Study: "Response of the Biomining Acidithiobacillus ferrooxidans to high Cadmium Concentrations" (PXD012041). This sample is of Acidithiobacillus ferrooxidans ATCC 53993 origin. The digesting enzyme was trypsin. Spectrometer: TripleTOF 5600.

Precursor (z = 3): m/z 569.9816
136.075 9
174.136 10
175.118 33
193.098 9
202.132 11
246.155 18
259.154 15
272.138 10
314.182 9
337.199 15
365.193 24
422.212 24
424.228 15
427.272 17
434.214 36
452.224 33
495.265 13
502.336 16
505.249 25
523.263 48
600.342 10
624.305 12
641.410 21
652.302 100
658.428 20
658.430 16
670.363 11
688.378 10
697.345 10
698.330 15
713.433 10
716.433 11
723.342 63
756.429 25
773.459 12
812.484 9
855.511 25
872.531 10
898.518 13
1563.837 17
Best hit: [iTRAQ4plex]-GYSAEAIVDTILRR
Estimated confidence: firm, 99%
Molecular formula: C72[13C]3H126N21[15N]O23
Mass error: -12.1 ppm
Explained intensity: 71%
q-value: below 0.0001
Residues the ladder does not order: T10-R13
Peak labels: 136.075 [immonium Y], 174.136 [a1+], 175.118 [y1+], 202.132 [b1+], 337.199 [a2+], 365.193 [b2+], 424.228 [a3+], 427.272 [y3-NH3+], 434.214 [b3-H2O+], 452.224 [b3+], 495.265 [a4+], 505.249 [b4-H2O+], 523.263 [b4+], 624.305 [a5+], 641.410 [y5-NH3+], 652.302 [b5+], 658.430 [y5+], 723.342 [b6+], 756.429 [y6-NH3+], 773.459 [y6+], 855.511 [y7-NH3+], 872.531 [y7+]